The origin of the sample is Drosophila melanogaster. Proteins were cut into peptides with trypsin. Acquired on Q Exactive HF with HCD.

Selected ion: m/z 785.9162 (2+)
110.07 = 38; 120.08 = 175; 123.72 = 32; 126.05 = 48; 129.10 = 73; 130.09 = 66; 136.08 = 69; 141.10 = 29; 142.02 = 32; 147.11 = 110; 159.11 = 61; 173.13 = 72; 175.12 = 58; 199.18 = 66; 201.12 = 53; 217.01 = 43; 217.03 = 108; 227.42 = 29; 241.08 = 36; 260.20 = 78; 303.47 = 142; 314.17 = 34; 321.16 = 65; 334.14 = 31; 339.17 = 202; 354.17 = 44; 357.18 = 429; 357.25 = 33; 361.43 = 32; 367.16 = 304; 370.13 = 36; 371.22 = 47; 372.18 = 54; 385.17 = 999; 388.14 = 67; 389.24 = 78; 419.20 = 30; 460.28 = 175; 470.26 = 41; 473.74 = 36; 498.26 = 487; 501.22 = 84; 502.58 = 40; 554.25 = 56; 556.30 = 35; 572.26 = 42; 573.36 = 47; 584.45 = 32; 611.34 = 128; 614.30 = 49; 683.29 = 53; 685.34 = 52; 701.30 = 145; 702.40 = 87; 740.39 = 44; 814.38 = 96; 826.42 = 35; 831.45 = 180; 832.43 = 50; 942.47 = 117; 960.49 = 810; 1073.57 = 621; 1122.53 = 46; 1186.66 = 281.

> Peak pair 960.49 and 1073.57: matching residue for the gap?
The residue mass of leucine or isoleucine (L/I) is 113.08, which matches the gap of 113.08.

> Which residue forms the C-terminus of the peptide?
Lysine, i.e. K.

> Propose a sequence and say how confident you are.
[Gln->pyro-Glu]-QSSVLIEEEIAEIK
Assignment confidence: confident

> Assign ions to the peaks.
129.10 → y1-H2O
130.09 → y1-NH3
147.11 → y1
260.20 → y2
314.17 → internal EIA
357.18 → a4
367.16 → b4-H2O
370.13 → internal EEE-H2O
371.22 → y3-H2O
372.18 → internal IEE
385.17 → b4
388.14 → internal EEE
389.24 → y3
460.28 → y4
470.26 → a5
498.26 → b5
501.22 → internal IEEE
573.36 → y5
611.34 → b6
702.40 → y6
740.39 → b7
831.45 → y7
942.47 → y8-H2O
960.49 → y8
1073.57 → y9
1186.66 → y10